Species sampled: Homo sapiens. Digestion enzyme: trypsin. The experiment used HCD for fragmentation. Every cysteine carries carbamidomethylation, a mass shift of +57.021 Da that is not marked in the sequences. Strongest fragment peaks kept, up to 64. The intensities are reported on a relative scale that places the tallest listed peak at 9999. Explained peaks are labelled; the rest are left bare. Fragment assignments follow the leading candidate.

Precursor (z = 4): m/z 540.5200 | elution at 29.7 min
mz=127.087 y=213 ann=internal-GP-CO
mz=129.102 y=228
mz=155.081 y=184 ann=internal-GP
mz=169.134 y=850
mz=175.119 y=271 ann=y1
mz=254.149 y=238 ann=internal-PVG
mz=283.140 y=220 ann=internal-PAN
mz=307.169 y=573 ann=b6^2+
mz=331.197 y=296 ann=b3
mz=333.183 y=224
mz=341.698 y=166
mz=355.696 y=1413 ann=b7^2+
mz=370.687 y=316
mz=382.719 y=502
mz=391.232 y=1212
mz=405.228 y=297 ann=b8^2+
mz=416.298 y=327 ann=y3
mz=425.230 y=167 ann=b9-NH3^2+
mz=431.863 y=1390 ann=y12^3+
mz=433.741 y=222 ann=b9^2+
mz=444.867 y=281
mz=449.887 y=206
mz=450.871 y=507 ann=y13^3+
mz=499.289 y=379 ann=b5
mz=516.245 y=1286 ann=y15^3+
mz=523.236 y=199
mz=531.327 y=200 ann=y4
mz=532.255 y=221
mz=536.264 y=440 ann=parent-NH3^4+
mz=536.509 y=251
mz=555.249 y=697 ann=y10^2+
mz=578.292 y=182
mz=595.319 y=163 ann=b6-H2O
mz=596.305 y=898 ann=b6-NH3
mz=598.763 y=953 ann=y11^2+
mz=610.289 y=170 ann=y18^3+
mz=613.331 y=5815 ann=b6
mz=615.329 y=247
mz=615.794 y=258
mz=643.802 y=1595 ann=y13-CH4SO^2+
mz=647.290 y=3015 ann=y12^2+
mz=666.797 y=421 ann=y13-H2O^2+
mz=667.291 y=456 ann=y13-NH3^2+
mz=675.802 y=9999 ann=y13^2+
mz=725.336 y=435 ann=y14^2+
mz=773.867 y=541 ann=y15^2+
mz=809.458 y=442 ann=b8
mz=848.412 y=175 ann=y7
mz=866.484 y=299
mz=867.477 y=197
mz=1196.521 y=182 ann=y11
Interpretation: KTTPANPVGPSGGM[Oxidation]SDDDKIR
Certainty: 90%
Other contenders: none close
Chemical formula: C88H147N27O34S
Calculated monoisotopic mass: 2158.0324 Da
Mass error: +8.5 ppm
Source protein: Conserved oligomeric Golgi complex subunit 2 (COG2, Q14746)
Taxon: Homo sapiens